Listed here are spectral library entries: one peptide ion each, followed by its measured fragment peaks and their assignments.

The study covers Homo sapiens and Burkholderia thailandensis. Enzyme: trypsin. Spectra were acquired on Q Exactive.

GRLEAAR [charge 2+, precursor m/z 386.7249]
	100.051: 37
	105.070: 122
	112.087: 292 <imm R-NH3>
	113.071: 94
	114.066: 85
	115.087: 217 <int(AA-CO)>
	116.071: 208
	127.087: 60
	129.102: 63
	136.076: 187
	138.066: 37
	140.082: 183
	143.081: 47 <int(AA)>
	152.082: 62
	155.081: 122
	158.092: 484 <y(1)-NH3>
	169.108: 54
	172.108: 89
	175.119: 974 <y(1)>
	180.077: 67
	197.103: 785 <b(2)-NH3>
	211.120: 38
	214.130: 266 <b(2)>
	215.139: 42 <int(LE-CO)>
	225.043: 46
	226.043: 62
	229.130: 171 <y(2)-NH3>
	240.095: 36
	243.135: 71 <int(LE)>
	246.156: 100 <y(2)>
	280.163: 42 <y(5)^2+>
	293.160: 38
	297.101: 38
	300.167: 75 <y(3)-NH3>
	310.185: 119 <b(3)-NH3>
	314.171: 46 <int(LEA)>
	317.193: 519 <y(3)>
	327.215: 43 <b(3)>
	328.690: 39
	339.680: 53
	349.701: 389 <y(6)-NH3^2+>
	356.708: 42
	357.202: 208
	358.216: 67 <y(6)^2+>
	369.207: 166
	370.201: 56
	377.721: 72 <parent-H2O^2+>
	378.214: 243 <parent-NH3^2+>
	428.269: 96
	439.230: 39 <b(4)-NH3>
	446.236: 529 <y(4)>
	456.257: 380 <b(4)>
	499.295: 109
	524.282: 43
	527.294: 508 <b(5)>
	542.297: 38 <y(5)-NH3>
	545.305: 33
	547.283: 59
	559.320: 999 <y(5)>
	569.307: 93
	570.336: 429 <a(6)>
	598.332: 507 <b(6)>
	615.358: 72
	616.343: 266
Estimated confidence: 0.99

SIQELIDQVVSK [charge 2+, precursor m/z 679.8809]
	101.071: 355 <imm Q>
	120.081: 67
	129.102: 140 <y(1)-H2O>
	139.024: 64
	147.113: 157 <y(1)>
	173.129: 999 <a(2)>
	186.636: 57
	188.113: 60
	201.124: 279 <b(2)>
	207.661: 57
	227.175: 60 <int(LI)>
	234.145: 349 <y(2)>
	240.097: 65 <int(QE-H2O)>
	241.084: 68
	242.150: 71 <int(IQ)>
	244.092: 117 <int(DQ)>
	258.109: 268 <int(QE)>
	281.061: 58
	293.873: 54
	321.155: 59
	329.182: 238 <b(3)>
	333.216: 147 <y(3)>
	343.162: 105 <int(DQV)>
	354.164: 70
	371.192: 145 <int(IQE)>
	376.442: 72
	386.007: 182
	388.261: 62
	404.840: 65
	409.852: 65
	432.285: 115 <y(4)>
	434.242: 87
	440.214: 104 <b(4)-H2O>
	458.226: 171 <b(4)>
	467.254: 71
	488.043: 153
	557.328: 174
	560.338: 156 <y(5)>
	570.816: 359 <y(10)-H2O^2+>
	646.945: 75
	675.369: 485 <y(6)>
	676.363: 141
	788.455: 581 <y(7)>
	901.533: 361 <y(8)>
	1030.590: 313 <y(9)>
	1031.577: 102
	1141.610: 125 <y(10)-NH3>
	1158.624: 171 <y(10)>
	1159.643: 117
Estimated confidence: 0.99